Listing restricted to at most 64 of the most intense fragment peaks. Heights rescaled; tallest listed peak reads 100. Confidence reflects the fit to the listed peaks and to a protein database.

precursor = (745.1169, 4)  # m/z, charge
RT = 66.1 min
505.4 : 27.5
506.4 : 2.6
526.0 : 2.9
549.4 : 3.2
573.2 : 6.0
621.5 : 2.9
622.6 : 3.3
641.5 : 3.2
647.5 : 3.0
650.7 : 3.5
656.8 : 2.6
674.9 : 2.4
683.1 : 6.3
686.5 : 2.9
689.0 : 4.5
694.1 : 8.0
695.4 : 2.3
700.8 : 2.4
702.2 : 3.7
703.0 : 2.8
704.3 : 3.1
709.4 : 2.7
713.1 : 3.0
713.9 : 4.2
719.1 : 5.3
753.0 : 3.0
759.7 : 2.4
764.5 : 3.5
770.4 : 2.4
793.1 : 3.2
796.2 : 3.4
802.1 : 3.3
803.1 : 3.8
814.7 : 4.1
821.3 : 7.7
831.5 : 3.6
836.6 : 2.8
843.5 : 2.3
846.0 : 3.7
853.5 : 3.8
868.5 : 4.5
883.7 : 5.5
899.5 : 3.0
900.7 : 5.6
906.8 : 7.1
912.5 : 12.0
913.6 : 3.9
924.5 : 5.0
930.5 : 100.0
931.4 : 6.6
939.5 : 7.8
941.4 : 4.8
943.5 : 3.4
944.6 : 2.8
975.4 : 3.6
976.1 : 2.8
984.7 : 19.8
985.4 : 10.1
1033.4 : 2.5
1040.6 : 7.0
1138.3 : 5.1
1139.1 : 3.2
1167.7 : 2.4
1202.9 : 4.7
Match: GMADQ(-17.03)DGLKPTIDKPSEDSPPLEMLGPR (65%)
Neutral mass: 2976.438 Da
Assigned peaks: 912.5 [y8], 505.4 [y9++], 930.5 [y26+++], 899.5 [b9], 984.7 [b19++], 913.6 [y8 M+1]

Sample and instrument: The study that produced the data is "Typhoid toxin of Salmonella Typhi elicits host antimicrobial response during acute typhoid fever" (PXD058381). The sample under study is from Homo sapiens. Recorded for this sample: material: blood plasma, immunodepleted of 14 abundant proteins. Digestion of the proteins employed trypsin. MS instrument: LTQ Orbitrap Elite | fragmentation: CID. Fragment masses are of low resolution, good to about 0.5 m/z.